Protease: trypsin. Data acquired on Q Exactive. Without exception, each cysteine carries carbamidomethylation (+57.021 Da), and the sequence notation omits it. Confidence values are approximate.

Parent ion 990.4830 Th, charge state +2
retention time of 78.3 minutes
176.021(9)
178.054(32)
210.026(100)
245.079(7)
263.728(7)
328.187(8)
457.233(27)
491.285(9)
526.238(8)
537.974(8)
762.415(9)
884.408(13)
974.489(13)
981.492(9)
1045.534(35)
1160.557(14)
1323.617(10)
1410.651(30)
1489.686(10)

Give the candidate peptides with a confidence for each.
1. VLDEISYDAPDRN[+0.9840]GTSVK | secure

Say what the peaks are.
491.285 y5, 762.415 y7, 974.489 y9, 1045.534 y10, 1160.557 y11, 1323.617 y12, 1410.651 y13, 884.408 y16 2+, 328.187 b3, 457.233 b4, 1489.686 b13, 981.492 precursor-H2O 2+, 245.079 internal-DE